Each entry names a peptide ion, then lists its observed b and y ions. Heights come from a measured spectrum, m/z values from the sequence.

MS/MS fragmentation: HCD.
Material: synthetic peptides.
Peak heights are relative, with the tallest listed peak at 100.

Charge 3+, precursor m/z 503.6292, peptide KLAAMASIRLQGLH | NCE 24
156.077 : 39% y1
242.186 : 8% b2
269.161 : 1% y2
313.223 : 2% b3
326.182 : 3% y3
384.261 : 2% b4
462.275 : 2% y8²⁺
471.781 : 1% b9²⁺
497.793 : 5% y9²⁺
515.301 : 2% b5
563.313 : 10% y10²⁺
567.325 : 1% y5
586.338 : 1% b6
592.353 : 2% b11²⁺
598.832 : 18% y11²⁺
620.863 : 6% b12²⁺
634.351 : 100% y12²⁺
677.405 : 30% b13²⁺
690.893 : 74% y13²⁺
923.542 : 2% y8
994.579 : 1% y9

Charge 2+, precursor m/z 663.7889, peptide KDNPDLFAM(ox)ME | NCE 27
148.060 : 35% y1
244.129 : 3% b2
279.101 : 100% y2
358.172 : 16% b3
415.706 : 9% b7²⁺
426.136 : 35% y3
451.224 : 33% b8²⁺
497.173 : 25% y4
524.742 : 46% b9²⁺
570.252 : 12% b5
590.262 : 7% b10²⁺
644.242 : 17% y5
683.336 : 41% b6
757.326 : 3% y6
830.404 : 57% b7
901.441 : 62% b8
969.406 : 8% y8
1048.477 : 82% b9
1179.517 : 11% b10

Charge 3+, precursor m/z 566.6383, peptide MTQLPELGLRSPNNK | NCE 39
131.081 : 1% y2²⁺
147.113 : 40% y1
233.095 : 17% b2
261.156 : 21% y2
361.154 : 11% b3
375.199 : 3% y3
443.249 : 6% y8²⁺
472.251 : 13% y4
474.238 : 2% b4
499.791 : 18% y9²⁺
559.283 : 13% y5
564.312 : 13% y10²⁺
612.838 : 100% y11²⁺
669.380 : 17% y12²⁺
715.385 : 16% y6
733.410 : 3% y13²⁺
828.469 : 9% y7
885.490 : 52% y8
983.523 : 3% b9
998.574 : 55% y9
1127.617 : 33% y10
1224.670 : 65% y11
1226.656 : 7% b11
1337.754 : 4% y12

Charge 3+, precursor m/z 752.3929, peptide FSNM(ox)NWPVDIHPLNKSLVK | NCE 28
147.113 : 9% y1
235.108 : 6% b2
246.181 : 2% y2
349.151 : 5% b3
449.790 : 6% y8²⁺
496.186 : 3% b4
518.319 : 6% y9²⁺
574.861 : 17% y10²⁺
610.229 : 2% b5
632.375 : 7% y11²⁺
681.909 : 3% y12²⁺
730.435 : 100% y13²⁺
796.308 : 9% b6
823.475 : 24% y14²⁺
880.496 : 16% y15²⁺
898.572 : 36% y8
954.014 : 8% y16²⁺
1011.035 : 3% y17²⁺
1035.631 : 6% y9
1055.033 : 3% b18²⁺